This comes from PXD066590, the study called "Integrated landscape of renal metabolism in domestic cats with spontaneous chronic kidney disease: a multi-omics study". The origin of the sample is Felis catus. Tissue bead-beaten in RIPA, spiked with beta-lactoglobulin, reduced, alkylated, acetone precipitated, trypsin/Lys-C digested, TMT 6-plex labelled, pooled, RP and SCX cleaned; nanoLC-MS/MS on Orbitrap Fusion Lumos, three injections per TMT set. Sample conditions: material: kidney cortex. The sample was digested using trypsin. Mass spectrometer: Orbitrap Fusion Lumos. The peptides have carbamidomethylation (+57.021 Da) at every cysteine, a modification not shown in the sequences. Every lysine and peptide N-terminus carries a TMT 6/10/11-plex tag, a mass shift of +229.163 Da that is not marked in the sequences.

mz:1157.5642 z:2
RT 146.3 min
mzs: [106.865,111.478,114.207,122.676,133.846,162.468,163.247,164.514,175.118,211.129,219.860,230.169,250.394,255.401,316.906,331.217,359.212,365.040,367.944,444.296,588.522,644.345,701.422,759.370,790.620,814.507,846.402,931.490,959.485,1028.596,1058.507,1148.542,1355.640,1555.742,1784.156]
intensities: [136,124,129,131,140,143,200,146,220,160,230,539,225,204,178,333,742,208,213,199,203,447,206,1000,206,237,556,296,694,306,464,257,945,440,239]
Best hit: ELGDDSLPAEGYMGFSLGAR
Estimated probability: 90%
Competing matches: none found
Mods: only the fixed ones; Elemental formula: C98[13C]4H157N24[15N]O34S; Explained intensity: 62%; Source protein: Ankyrin 3 (ANK3, A0ABI7YPN3); Location: 891-910; Observed mass: 2313.114 Da; Residues the ladder does not order: L2-D4, P8-E10, G11-A19
Peak assignments: 175.118 (y1 +R), 1058.507 (y10), 1355.640 (y13 +PAE), 1555.742 (y15 +SL), 359.212 (b1 +E), 644.345 (b4 +LGD), 759.370 (b5 +D), 846.402 (b6 +S), 959.485 (b7 +L), 331.217 (a1), 444.296 (a2), 931.490 (a7), 230.169 (whole tag)